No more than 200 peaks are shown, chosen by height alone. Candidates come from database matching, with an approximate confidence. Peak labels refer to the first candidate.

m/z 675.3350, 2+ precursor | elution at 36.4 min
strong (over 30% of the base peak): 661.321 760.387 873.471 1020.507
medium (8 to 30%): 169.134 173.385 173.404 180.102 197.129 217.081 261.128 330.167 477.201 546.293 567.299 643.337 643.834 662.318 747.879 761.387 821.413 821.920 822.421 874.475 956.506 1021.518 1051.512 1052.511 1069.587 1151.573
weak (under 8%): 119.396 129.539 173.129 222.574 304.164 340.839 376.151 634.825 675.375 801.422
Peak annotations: b2 = 217.08, LM[Oxidation] internal = 261.13, y2 = 304.16, b3 = 330.17, b4 = 477.20, y4 = 546.29, y9^2 = 567.30, precursor-64^2 = 643.34, precursor-64^2 isotope = 643.83, y5 = 661.32, y5 isotope = 662.32, y6 = 760.39, y6 isotope = 761.39, y7 = 873.47, y7 isotope = 874.48, y8-64 = 956.51, y8 = 1020.51, y8 isotope = 1021.52, y9-64 = 1069.59
Suggested sequence: TDLM[Oxidation]LVDELER
ID confidence: confident
PTMs: oxidation on M4
Formula: C56H96N14O22S
Calculated mass: 1348.6544 Da
Intensity explained: 67%
Bond coverage: 7 of 10

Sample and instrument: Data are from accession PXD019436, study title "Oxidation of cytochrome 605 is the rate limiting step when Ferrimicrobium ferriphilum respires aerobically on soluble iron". Taxon: Ferrimicrobium acidiphilum DSM 19497. Conditions of this sample: run type: fraction series; strain: DSM 19497; material: cells; fraction: basic reverse phase fraction 04. The peptides result from digestion with trypsin. Acquisition details: instrument Orbitrap Fusion, fragmentation HCD.